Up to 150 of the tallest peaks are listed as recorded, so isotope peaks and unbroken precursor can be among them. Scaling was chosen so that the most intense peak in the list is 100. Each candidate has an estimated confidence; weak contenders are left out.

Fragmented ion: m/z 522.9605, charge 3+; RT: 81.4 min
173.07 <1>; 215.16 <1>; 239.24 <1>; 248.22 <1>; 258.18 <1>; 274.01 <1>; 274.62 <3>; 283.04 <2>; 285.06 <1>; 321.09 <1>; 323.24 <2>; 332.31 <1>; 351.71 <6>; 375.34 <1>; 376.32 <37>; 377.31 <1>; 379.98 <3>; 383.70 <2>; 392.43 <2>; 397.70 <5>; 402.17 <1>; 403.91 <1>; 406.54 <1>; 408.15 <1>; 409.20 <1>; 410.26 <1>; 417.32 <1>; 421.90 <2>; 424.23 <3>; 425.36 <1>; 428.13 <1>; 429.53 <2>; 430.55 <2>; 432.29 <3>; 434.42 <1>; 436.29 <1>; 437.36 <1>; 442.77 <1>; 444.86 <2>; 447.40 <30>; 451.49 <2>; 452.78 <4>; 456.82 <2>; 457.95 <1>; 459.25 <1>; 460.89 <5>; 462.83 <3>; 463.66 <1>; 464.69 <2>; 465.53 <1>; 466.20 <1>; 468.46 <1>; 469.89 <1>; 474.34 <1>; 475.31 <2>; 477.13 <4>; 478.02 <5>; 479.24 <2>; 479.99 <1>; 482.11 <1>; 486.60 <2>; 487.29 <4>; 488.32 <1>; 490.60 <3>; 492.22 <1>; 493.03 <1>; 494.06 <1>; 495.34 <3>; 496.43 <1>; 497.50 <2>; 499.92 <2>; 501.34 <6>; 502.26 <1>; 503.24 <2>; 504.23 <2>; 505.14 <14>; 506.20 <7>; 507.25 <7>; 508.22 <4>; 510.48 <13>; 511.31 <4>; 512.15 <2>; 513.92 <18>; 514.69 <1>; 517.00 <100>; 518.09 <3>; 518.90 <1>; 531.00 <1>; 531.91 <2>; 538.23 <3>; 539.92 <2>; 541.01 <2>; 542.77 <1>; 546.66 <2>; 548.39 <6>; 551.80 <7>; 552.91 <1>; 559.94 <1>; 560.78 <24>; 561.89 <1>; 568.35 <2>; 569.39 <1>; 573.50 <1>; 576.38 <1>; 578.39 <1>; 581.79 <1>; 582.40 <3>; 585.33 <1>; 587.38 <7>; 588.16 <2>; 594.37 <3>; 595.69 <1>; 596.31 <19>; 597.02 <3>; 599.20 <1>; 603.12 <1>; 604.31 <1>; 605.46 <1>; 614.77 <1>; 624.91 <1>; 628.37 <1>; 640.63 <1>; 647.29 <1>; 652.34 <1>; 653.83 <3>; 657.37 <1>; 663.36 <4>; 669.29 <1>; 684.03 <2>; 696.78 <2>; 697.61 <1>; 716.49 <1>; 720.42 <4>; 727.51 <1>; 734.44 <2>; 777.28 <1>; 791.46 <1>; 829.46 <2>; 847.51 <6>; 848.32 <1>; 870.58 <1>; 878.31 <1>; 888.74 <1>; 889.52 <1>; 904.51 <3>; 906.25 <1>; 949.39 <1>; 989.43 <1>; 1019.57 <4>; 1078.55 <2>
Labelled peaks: {"376.32": "y1", "447.40": "y2", "548.39": "y3", "720.42": "y5", "460.89": "y7^2+", "594.37": "y10^2+", "847.51": "b8", "424.23": "b8^2+", "904.51": "b9", "1019.57": "b10", "510.48": "b10^2+", "560.78": "b11^2+", "596.31": "b12^2+", "517.00": "prec-H2O^3+", "377.31": "y1 iso1", "848.32": "b8 iso1"}
Likeliest peptide: IEHPGLSIGDTAK[+229.1629], 99%
Bond coverage: 7 of 12
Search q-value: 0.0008
Protein: High mobility group protein B2 (Hmgb2, P30681)
Species: Mus musculus
Residues whose order the peaks leave open: I1-H3, P4-L6, S7-I8

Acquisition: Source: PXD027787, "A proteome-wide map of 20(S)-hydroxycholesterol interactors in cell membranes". The biological source of the sample is Mus musculus. Biotinylated probe pulldowns from NIH3T3 cell lysates; on-bead reduction, alkylation and trypsin digestion; C18 stage-tip desalting; TMT6/TMT10 labelling or label-free; Orbitrap Eclipse with real-time search and Q Exactive HF. Conditions of this sample: strain: NIH3T3; material: cell lysate; extract: biotinylated 20(S)-hydroxycholesterol probe pulldown; method: TMT6plex labelling, real-time search. The digesting enzyme was trypsin. Peptides were fragmented with CID. Fragment tolerance: 0.5 m/z.